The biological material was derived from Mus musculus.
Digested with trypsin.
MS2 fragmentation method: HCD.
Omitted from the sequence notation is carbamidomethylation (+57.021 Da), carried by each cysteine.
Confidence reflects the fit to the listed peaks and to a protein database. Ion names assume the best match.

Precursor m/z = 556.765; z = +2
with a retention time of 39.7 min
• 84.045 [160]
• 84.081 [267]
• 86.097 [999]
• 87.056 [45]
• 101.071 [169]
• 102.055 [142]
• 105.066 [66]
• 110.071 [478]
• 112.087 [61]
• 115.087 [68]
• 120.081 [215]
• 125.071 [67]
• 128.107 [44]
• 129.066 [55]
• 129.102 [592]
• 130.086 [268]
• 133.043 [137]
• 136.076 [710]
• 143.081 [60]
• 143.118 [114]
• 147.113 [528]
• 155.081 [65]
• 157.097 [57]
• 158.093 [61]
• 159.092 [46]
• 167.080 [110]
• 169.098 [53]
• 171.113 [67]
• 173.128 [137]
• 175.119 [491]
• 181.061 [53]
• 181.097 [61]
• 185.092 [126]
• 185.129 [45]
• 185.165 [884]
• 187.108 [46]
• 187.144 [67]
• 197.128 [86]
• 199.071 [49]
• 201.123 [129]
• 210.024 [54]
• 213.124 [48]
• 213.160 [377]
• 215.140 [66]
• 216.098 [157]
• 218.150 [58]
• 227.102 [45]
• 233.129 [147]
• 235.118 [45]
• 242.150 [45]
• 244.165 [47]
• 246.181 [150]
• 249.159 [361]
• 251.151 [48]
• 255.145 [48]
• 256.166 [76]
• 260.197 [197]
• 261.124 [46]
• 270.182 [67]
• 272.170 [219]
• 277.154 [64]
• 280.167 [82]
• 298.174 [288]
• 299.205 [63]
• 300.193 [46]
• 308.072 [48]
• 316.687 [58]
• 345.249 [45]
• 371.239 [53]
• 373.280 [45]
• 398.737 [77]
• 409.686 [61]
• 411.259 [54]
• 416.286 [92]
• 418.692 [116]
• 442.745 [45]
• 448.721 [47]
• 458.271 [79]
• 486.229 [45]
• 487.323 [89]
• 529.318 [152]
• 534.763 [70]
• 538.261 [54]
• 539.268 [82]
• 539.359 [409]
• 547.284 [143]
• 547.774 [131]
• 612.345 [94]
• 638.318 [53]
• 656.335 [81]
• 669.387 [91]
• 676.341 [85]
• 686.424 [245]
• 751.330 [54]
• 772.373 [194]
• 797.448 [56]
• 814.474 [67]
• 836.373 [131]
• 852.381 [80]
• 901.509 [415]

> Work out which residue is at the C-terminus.
That is arginine (R).

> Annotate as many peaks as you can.
imm L/I: 86.097
imm Y: 136.076
y(1): 175.119
a(2): 249.159
y(2): 272.170
y(7)-CH4SO: 772.373
imm C(cam): 133.043
y(7): 836.373
y(7)²⁺: 418.692
y(6)-CH4SO: 612.345
y(6): 676.341
y(4): 458.271
b(2): 277.154
imm R-NH3: 112.087
y(7)-H2O²⁺: 409.686
y(1)-NH3: 158.093
y(3): 371.239
y(2)-NH3: 255.145

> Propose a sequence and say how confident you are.
YLCM[Oxidation]ASVPR
Probability: 0.99
Another precursor seems to contribute: VLSQQAAAVVK, 2+, precursor 557.33. Ions: y(1) 147.113, b(2) 213.160, y(2) 246.181, b(3) 300.193, y(3) 345.249, y(4) 416.286, y(5) 487.323, y(8) 814.474, y(9) 901.509